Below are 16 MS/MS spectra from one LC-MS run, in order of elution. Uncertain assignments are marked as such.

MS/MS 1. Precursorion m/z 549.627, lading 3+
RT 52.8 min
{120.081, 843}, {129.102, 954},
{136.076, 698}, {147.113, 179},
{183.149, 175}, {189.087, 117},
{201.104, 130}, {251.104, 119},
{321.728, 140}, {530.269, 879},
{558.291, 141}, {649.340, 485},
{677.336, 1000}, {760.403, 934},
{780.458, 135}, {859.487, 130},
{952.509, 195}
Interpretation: RSSAQFPLPMVNTAK - 90%
Labelled peaks:
677.336  b6
129.102  y1-H2O
760.403  y7
530.269  b5
120.081  F immonium
649.340  a6
147.113  y1
558.291  b10²⁺

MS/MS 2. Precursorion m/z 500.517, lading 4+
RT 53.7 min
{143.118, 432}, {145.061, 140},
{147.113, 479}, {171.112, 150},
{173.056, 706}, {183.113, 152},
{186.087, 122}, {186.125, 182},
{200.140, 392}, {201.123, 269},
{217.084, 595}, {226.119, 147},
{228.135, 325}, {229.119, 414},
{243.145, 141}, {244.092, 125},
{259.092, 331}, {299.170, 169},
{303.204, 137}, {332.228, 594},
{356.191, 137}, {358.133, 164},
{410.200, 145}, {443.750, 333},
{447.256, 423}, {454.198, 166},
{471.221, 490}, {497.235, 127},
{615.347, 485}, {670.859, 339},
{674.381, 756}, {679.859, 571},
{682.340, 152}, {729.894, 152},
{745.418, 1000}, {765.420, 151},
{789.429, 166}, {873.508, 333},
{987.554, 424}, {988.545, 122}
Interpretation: NGANLAVEEINKAGGIDGKK selected as M+1 - 90%
Labelled peaks:
745.418  y8
674.381  y7
173.056  DG internal
332.228  y3
679.859  y13²⁺
615.347  y12²⁺
147.113  y1
143.118  AV-CO internal
987.554  y10
447.256  y4
229.119  VE internal
200.140  KA internal
670.859  y13-H2O²⁺
873.508  y9
259.092  EE internal
228.135  NL internal
201.123  VE-CO internal
186.125  GK internal
299.170  ANL internal
682.340  b14-H2O²⁺
171.112  AV internal
243.145  NK internal
145.061  DG-CO internal
356.191  GANL internal
186.087  AN internal

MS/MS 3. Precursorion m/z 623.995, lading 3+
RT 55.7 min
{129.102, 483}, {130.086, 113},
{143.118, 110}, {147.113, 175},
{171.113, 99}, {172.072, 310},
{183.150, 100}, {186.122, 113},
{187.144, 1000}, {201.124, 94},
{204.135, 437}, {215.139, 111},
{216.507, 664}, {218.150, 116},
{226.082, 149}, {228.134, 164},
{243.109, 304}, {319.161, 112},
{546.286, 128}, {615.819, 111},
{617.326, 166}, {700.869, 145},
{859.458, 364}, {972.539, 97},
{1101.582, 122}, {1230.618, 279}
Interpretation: NGANLAVEEINKAGGIDGK - 99%
Labelled peaks:
129.102  y1-H2O
204.135  y2
859.458  y9
172.072  b2
243.109  b3
1230.618  y12
147.113  y1
617.326  y7
228.134  NL internal
226.082  b3-NH3
700.869  y14²⁺
546.286  y6
1101.582  y11
130.086  y1-NH3
186.122  y2-H2O
319.161  y3
615.819  y12²⁺
143.118  AV-CO internal
171.113  AV internal
972.539  y10

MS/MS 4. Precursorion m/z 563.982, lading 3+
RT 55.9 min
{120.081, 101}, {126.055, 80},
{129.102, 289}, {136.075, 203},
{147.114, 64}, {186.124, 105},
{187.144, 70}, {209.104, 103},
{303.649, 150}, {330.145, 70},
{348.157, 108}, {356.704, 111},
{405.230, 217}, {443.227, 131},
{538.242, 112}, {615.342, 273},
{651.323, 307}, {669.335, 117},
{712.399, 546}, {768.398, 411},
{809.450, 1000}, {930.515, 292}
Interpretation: AHPYSIVIPPPNVTGK - 90%
Labelled peaks:
809.450  y8
712.399  y7
768.398  b7
651.323  b6-H2O
129.102  y1-H2O
615.342  y6
405.230  y8²⁺
136.075  Y immonium
669.335  b6
538.242  b5-H2O
356.704  y7²⁺
348.157  PYS internal
186.124  y2-H2O
209.104  b2
330.145  PYS-H2O internal
147.114  y1

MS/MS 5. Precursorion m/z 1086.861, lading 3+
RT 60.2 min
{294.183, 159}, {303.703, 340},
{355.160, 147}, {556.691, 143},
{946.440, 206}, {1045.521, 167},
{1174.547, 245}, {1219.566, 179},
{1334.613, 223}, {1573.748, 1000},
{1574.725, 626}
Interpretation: LTATVQESSEQPITEAPAADSSVENNSANAVK - 60%
Labelled peaks:
1573.748  y16
1174.547  b11
1334.613  y13
1045.521  y10
355.160  EQP internal

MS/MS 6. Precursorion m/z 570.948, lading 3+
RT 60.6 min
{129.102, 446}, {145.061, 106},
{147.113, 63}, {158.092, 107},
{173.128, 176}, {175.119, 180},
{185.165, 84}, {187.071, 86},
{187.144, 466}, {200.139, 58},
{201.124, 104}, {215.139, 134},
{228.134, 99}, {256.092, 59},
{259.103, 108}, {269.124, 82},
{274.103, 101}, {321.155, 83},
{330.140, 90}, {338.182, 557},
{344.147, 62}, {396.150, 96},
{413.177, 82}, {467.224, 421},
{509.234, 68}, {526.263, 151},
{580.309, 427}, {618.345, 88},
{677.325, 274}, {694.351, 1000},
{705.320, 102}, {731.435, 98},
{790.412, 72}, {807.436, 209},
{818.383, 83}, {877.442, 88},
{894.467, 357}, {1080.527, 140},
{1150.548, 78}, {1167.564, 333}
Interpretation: GSNATISGESLNLEYR - 99%
Labelled peaks:
694.351  y5
338.182  y2
187.144  TI-CO internal
580.309  y4
467.224  y3
894.467  y7
1167.564  y10
677.325  y5-NH3
807.436  y6
175.119  y1
173.128  IS-CO internal
526.263  b6-H2O
1080.527  y9
215.139  TI internal
259.103  b3
158.092  y1-NH3
145.061  b2
201.124  IS internal
274.103  SGE internal
228.134  LN internal
330.140  b4
877.442  y7-NH3
187.071  GE internal
321.155  y2-NH3
413.177  b5-H2O
790.412  y6-NH3
256.092  SGE-H2O internal
200.139  LN-CO internal

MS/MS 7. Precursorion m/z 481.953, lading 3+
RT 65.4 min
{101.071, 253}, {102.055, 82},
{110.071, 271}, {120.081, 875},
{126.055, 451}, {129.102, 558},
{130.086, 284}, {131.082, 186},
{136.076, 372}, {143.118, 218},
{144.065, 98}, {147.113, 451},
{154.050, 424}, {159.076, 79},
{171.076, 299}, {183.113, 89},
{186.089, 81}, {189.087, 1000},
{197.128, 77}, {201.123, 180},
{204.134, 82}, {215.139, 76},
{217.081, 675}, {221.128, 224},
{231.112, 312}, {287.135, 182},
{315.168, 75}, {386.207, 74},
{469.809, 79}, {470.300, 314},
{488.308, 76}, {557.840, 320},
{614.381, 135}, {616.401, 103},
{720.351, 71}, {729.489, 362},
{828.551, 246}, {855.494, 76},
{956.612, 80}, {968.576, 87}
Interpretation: SEISAQVLKEVIK - 99%
Labelled peaks:
189.087  a2
217.081  b2
129.102  y1-H2O
147.113  y1
729.489  y6
557.840  y10²⁺
470.300  y4-H2O
130.086  y1-NH3
101.071  Q immonium
828.551  y7
131.082  SA-CO internal
287.135  SAQ internal
201.123  IS internal
614.381  y11²⁺
616.401  y5
183.113  IS-H2O internal
102.055  E immonium
956.612  y8
469.809  y8-H2O²⁺
159.076  SA internal
488.308  y4

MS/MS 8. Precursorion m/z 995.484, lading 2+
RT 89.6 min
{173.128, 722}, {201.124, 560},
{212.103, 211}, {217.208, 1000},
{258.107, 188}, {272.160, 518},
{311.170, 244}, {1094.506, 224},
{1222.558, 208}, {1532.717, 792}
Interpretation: TVAADPNVQMMVDQIETK - 90%
Labelled peaks:
1532.717  y13
173.128  a2
201.124  b2
272.160  b3
311.170  PNV internal
1094.506  y9
1222.558  y10
258.107  AAD internal

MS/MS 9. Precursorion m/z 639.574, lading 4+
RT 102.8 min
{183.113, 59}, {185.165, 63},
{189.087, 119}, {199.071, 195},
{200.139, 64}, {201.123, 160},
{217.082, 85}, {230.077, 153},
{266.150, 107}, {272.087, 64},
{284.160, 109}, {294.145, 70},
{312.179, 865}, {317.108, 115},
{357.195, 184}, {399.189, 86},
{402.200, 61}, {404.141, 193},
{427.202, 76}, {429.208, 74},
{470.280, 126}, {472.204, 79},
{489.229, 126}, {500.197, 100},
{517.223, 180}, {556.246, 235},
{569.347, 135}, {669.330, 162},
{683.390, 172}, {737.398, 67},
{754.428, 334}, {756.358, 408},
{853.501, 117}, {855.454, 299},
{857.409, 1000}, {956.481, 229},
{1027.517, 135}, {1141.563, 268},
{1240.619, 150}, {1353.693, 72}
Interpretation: ESISSDNIPMKLVNAVTSIEDHR - 99%
Labelled peaks:
857.409  y7
312.179  y2
756.358  y6
855.454  y15²⁺
1141.563  y10
556.246  y4
956.481  y8
199.071  b2-H2O
404.141  SSDN internal
357.195  PMK internal
683.390  PMKLVN internal
669.330  y5
201.123  SI internal
230.077  DN internal
1240.619  y11
1027.517  y9
569.347  PMKLV internal
470.280  IPMK internal
189.087  a2
317.108  SDN internal
399.189  b4-H2O
217.082  b2
427.202  y3
429.208  y7²⁺
1353.693  y12
183.113  SI-H2O internal

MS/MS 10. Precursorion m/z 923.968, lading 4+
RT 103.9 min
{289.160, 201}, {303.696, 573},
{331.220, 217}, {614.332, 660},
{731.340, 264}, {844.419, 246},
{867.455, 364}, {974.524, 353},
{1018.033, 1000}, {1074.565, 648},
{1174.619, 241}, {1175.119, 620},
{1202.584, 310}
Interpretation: TQIEMLQEDGSIAELSTLSPLVHTLSGTTHGDRR - 60%
Labelled peaks:
1018.033  y19²⁺
1074.565  y20²⁺
1175.119  y22²⁺ iso1
867.455  y16²⁺
974.524  y18²⁺
844.419  b7
1174.619  y22²⁺
331.220  y2

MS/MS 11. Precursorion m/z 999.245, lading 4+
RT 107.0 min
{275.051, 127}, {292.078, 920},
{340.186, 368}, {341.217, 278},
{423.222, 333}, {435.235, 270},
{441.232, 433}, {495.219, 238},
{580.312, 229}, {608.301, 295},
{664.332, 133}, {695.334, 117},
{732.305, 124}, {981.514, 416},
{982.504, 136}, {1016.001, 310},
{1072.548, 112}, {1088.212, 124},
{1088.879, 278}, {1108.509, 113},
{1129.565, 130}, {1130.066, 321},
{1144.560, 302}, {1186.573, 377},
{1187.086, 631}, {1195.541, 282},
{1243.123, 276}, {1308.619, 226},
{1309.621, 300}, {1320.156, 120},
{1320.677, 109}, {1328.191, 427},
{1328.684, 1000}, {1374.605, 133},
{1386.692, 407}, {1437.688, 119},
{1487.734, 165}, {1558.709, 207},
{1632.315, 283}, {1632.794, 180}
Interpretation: MC[Carbamidomethyl]PIETPEGPNIGLINNLSSYGHLNKYGFIQTPYR - 90%
Labelled peaks:
1328.684  y23²⁺ iso1
292.078  b2
441.232  PIET internal
1328.191  y23²⁺
981.514  y8
1386.692  y11
1186.573  y20²⁺
340.186  PIE internal
1130.066  y19²⁺ iso1
1016.001  y17²⁺
1144.560  y9
608.301  PEGPNI internal
341.217  LIN internal
1243.123  y21²⁺
435.235  y3
495.219  PEGPN internal
664.332  y5
1129.565  y19²⁺
732.305  b6
1088.212  y29³⁺
1072.548  y18²⁺

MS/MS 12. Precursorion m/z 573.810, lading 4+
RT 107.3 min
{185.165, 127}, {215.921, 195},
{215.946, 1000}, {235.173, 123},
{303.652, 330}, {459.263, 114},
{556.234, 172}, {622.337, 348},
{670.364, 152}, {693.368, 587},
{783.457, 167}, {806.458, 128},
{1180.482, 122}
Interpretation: SALRQNIVSGMLDTIAYNVAR - 90%
Labelled peaks:
693.368  y6
622.337  y5
783.457  b7
670.364  b6
806.458  y7
459.263  y4

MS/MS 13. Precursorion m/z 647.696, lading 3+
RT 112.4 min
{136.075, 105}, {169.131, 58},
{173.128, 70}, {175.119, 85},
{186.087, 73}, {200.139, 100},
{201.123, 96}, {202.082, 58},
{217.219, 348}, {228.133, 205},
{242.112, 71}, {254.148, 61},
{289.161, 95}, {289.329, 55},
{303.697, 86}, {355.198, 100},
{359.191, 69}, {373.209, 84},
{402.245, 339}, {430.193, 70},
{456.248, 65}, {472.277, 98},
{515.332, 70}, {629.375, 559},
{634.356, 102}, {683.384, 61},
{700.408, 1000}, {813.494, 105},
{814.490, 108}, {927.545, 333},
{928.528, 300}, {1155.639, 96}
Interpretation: LSTAVSNLDINIANILNR - 99%
Labelled peaks:
700.408  y6
629.375  y5
402.245  y3
927.545  y8
228.133  NL internal
814.490  y7 iso1
813.494  y7
355.198  b4-H2O
200.139  NL-CO internal
472.277  b5
201.123  b2
1155.639  y10
289.161  y2
175.119  y1
373.209  b4
186.087  AN internal
173.128  a2
430.193  SNLD internal
515.332  y4
359.191  STAV internal
456.248  NLDI internal
683.384  y6-NH3
202.082  SN internal

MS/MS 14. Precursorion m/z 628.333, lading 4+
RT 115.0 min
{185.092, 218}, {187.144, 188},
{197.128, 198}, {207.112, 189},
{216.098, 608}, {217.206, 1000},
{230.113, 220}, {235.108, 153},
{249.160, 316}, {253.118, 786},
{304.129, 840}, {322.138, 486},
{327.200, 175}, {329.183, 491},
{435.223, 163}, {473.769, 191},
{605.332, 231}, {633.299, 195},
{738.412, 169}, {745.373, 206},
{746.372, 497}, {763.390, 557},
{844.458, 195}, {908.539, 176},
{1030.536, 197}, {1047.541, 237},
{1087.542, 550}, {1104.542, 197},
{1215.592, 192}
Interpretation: GTYITNLVLTTTQGPGIKVDANSF - 60%
Labelled peaks:
304.129  b3-H2O
253.118  y2
216.098  TN internal
763.390  b7
1087.542  y11-NH3
746.372  b7-NH3
322.138  b3
1047.541  y10
230.113  TQ internal
745.373  b7-H2O
1030.536  y10-NH3
1104.542  y11
844.458  b8-H2O
633.299  b6-NH3
1215.592  y12-NH3
327.200  NLV internal
435.223  b4
235.108  y2-H2O

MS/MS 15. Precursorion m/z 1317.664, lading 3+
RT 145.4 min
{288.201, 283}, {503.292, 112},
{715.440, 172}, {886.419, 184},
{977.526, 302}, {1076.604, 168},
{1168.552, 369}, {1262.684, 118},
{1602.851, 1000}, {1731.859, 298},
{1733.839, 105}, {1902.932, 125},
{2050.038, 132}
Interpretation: LFDQTGKEAGEVTLNDAIFGIEPNESVVFDVIISQR - 60%
Labelled peaks:
1602.851  y14
977.526  y8
1731.859  y15
886.419  b17-H2O²⁺
715.440  y6
1076.604  y9
2050.038  b19
1902.932  b18
1262.684  y11
503.292  y4

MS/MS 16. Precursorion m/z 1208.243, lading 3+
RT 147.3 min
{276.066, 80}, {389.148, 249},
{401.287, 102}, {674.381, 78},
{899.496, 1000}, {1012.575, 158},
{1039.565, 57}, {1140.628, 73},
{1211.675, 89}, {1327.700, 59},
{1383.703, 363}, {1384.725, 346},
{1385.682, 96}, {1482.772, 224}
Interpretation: C[Carbamidomethyl]DLLTYEFENVDADGLDAVVGDAQLPQGTDLLR - 90%
Labelled peaks:
899.496  y8
1383.703  y13
389.148  b3
1482.772  y14
1012.575  y9
401.287  y3
1211.675  y11
276.066  b2
674.381  y6
1140.628  y10

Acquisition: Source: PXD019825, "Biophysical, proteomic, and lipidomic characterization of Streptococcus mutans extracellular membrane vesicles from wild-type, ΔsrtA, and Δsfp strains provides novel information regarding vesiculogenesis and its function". Taxon: Streptococcus mutans serotype C. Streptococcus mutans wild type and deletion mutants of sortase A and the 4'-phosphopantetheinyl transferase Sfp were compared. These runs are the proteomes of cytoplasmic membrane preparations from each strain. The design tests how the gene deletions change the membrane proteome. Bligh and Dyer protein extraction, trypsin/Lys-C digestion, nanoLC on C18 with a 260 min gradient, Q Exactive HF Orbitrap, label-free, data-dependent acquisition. Recorded for this sample: material: cytoplasmic membrane; medium: Terleckyj defined medium; genotype: sfp deletion. For digestion, trypsin was used. The mass spectrometer used for acquisition was Q Exactive HF.